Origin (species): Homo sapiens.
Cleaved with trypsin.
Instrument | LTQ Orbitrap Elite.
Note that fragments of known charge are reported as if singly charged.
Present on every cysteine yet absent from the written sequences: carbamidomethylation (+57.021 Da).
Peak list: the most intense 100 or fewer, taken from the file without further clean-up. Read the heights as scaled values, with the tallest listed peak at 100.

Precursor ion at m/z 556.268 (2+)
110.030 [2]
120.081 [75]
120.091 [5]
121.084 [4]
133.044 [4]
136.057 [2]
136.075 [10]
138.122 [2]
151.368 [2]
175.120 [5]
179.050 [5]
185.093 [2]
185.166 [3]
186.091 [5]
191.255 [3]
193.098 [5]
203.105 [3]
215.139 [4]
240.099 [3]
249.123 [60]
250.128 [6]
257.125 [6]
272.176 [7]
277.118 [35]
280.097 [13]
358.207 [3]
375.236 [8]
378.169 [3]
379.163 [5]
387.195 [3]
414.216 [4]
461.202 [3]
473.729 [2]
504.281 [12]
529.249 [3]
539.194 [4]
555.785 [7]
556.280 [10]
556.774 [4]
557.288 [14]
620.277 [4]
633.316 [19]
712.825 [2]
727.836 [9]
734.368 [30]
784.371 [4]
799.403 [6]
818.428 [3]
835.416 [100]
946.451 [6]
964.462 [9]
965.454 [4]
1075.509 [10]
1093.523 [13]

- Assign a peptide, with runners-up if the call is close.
  FETTEESLR
Match probability: 99%

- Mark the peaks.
  835.416 -> y7; 120.081 -> imm F; 249.123 -> a2; 277.118 -> b2; 734.368 -> y6; 633.316 -> y5; 504.281 -> y4; 964.462 -> y8; 375.236 -> y3; 250.128 -> a2 M+1; 946.451 -> y8-18; 175.120 -> y1; 121.084 -> imm F M+1; 358.207 -> y3-17; 461.202 -> b4-18; 203.105 -> internal-TT; 378.169 -> b3; 185.093 -> internal-TT-18; 473.729 -> y8-18^2

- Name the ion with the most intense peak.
  The peak at m/z 835.416 is y7: the last 7 residues (TTEESLR), charge 1+.

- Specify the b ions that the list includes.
  b2 and b3.

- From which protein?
  Heterogeneous nuclear ribonucleoproteins A2/B1 (HNRNPA2B1, P22626), residues 30 to 38.

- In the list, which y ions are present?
  y1, y3, y4, y5, y6, y7 and y8.